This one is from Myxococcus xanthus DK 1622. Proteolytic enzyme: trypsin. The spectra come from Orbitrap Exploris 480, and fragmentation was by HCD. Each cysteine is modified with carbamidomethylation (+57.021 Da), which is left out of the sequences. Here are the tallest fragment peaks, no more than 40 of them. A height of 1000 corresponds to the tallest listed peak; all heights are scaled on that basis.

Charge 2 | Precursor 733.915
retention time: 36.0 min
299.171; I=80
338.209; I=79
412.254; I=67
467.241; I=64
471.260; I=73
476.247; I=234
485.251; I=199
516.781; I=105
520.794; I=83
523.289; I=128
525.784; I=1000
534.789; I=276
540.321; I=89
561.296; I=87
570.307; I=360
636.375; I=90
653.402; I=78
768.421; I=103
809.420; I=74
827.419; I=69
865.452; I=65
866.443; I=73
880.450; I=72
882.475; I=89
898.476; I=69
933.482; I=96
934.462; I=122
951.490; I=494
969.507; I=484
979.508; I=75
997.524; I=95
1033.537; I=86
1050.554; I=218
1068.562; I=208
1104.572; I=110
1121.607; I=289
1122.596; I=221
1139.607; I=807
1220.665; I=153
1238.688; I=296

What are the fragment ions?
b12: 1139.61
b10-H2O: 951.49
b10: 969.51
b13: 1238.69
b12-H2O: 1121.61
b12-NH3: 1122.60
b11-H2O: 1050.55
b11: 1068.56
b13-H2O: 1220.67
b5-NH3: 523.29
b7: 768.42
b6-NH3: 636.38
b5: 540.32
b9: 882.48
int. LGQ: 299.17
b3-NH3: 338.21
b6: 653.40
b4: 412.25
b9-NH3: 865.45

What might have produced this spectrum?
QILGQLDGGSVAVLP, near certain, 99%

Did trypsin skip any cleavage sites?
None were missed.

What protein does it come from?
Bifunctional ligase/repressor BirA (birA, P06709, Escherichia coli), residues 71 to 85.

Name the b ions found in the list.
b4, b5, b6, b7, b9, b10, b11, b12 and b13.

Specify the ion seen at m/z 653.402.
Peak at m/z 653.402, assigned b6: the first 6 residues (QILGQL), charge 1+.